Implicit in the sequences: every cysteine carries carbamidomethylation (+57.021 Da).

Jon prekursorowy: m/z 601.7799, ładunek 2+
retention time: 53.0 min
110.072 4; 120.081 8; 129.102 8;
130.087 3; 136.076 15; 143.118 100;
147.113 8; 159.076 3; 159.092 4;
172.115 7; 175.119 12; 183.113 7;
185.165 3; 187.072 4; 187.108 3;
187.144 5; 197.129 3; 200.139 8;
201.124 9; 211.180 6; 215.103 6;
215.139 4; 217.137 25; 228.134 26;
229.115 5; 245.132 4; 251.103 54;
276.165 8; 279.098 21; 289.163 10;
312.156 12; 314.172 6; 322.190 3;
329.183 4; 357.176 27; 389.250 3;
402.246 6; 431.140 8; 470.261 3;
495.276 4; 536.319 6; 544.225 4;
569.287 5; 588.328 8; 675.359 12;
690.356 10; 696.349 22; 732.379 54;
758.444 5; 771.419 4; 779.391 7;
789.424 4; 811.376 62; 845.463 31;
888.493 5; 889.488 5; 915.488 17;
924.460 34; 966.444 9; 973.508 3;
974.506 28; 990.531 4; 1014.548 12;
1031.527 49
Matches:
1. DYIDCFLTR, high
Theoretical neutral mass: 1201.5438 Da
Intensity explained: 29%
Backbone bonds with an ion: 7 of 8
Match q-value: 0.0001
Order not fixed by the main ion series: D1-Y2
Fragment ions:
110.072 4 (none); 120.081 8 (imm(F)); 129.102 8 (none);
130.087 3 (none); 136.076 15 (imm(Y)); 143.118 100 (none);
147.113 8 (none); 159.076 3 (none); 159.092 4 (none);
172.115 7 (none); 175.119 12 (y1+); 183.113 7 (none);
185.165 3 (none); 187.072 4 (none); 187.108 3 (none);
187.144 5 (none); 197.129 3 (none); 200.139 8 (none);
201.124 9 (none); 211.180 6 (none); 215.103 6 (none);
215.139 4 (none); 217.137 25 (none); 228.134 26 (none);
229.115 5 (none); 245.132 4 (none); 251.103 54 (a2+);
276.165 8 (y2+); 279.098 21 (b2+); 289.163 10 (none);
312.156 12 (none); 314.172 6 (none); 322.190 3 (none);
329.183 4 (none); 357.176 27 (none); 389.250 3 (y3+);
402.246 6 (none); 431.140 8 (none); 470.261 3 (none);
495.276 4 (none); 536.319 6 (y4+); 544.225 4 (none);
569.287 5 (none); 588.328 8 (none); 675.359 12 (none);
690.356 10 (none); 696.349 22 (y5+); 732.379 54 (none);
758.444 5 (none); 771.419 4 (none); 779.391 7 (none);
789.424 4 (none); 811.376 62 (y6+); 845.463 31 (none);
888.493 5 (none); 889.488 5 (none); 915.488 17 (none);
924.460 34 (y7+); 966.444 9 (none); 973.508 3 (none);
974.506 28 (none); 990.531 4 (none); 1014.548 12 (none);
1031.527 49 (none)

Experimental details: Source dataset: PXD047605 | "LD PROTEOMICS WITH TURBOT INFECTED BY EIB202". The biological source of the sample is Scophthalmus maximus. Conditions of this sample: material: liver lipid droplets; time: 48 hours post-injection; treatment: PBS injection (control). The sample was digested using trypsin. Setup: Q Exactive HF, HCD.